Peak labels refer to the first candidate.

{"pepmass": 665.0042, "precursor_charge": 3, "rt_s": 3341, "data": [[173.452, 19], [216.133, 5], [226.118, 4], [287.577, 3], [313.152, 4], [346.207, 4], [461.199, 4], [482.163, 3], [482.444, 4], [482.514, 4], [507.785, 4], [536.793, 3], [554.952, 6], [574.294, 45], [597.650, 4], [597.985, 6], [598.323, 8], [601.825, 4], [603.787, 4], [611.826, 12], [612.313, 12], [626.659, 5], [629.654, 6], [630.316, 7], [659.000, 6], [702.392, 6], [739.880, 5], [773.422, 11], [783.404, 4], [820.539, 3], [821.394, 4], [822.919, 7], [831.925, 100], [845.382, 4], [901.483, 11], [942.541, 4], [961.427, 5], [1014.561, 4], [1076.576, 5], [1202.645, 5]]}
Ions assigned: 216.133: internal SK | 313.152: b3-18 | 461.199: internal PSFE | 507.785: y9^2+ | 554.952: y15^3+ | 574.294: y5 | 597.650: y16^3+ | 597.985: y16^3+ M+1 | 598.323: y16^3+ M+2 | 601.825: y11^2+ | 626.659: y17^3+ | 659.000: precursor-18^3+ | 702.392: y6 | 739.880: y13^2+ | 773.422: y7 | 783.404: y14^2+ | 822.919: y15-18^2+ | 831.925: y15^2+ | 901.483: y8 | 961.427: b9-18 | 1014.561: y9 | 1202.645: y11
Call: DSKPSFETSIQAKPTSNR
Certainty: confident
Mods: none
Elemental formula: C84H137N25O31
Mass error: -0.2 ppm
Backbone bonds with an ion: 11 of 17
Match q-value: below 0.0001
From protein: Translation initiation factor IF-2 (infB, A0ABV1D8T9)
Species: Enterocloster hominis
Measured neutral mass: 1991.991 Da
Residues whose order the peaks leave open: F6-E7, T8-S9, P14-R18

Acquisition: Digest: trypsin. Source instrument: Orbitrap Fusion.